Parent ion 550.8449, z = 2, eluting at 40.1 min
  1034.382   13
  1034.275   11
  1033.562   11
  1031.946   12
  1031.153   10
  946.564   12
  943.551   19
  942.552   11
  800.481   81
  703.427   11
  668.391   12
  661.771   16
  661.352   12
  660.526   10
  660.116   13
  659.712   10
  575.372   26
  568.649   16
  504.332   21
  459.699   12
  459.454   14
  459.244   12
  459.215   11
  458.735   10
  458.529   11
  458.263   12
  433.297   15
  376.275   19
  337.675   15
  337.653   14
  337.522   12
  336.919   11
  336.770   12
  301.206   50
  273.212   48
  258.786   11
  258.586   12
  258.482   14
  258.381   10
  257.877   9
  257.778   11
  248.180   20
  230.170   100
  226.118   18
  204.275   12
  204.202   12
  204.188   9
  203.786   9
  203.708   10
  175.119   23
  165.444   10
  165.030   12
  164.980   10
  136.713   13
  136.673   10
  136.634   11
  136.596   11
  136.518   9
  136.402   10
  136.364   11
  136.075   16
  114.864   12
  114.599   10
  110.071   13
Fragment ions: 230.170 (intact tag) | 273.212 (a1) | 301.206 (b1) | 376.275 (y1) | 433.297 (y2) | 504.332 (y3) | 575.372 (y4) | 668.391 (b5) | 703.427 (y5) | 800.481 (y6)
Peptide: [+229.1629]-APQAAGK[+229.1629], 99%
Mods: a TMT 6/10/11-plex tag on the N-terminus and a TMT 6/10/11-plex tag on K7; Monoisotopic mass: 1099.6755 Da; Mass error: -0.3 ppm; Neutral mass: 1099.675 Da

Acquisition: Biological source: Mus musculus. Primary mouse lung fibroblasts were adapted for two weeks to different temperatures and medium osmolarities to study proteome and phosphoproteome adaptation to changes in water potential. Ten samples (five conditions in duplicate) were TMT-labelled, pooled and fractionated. Conditions of this sample: material: primary lung fibroblasts; tmt channels: control, hypoosmotic, hyperosmotic, low temperature, high temperature (duplicates) mixed in one run. The enzyme used for digestion was trypsin. Instrument: Q Exactive; fragmentation: HCD.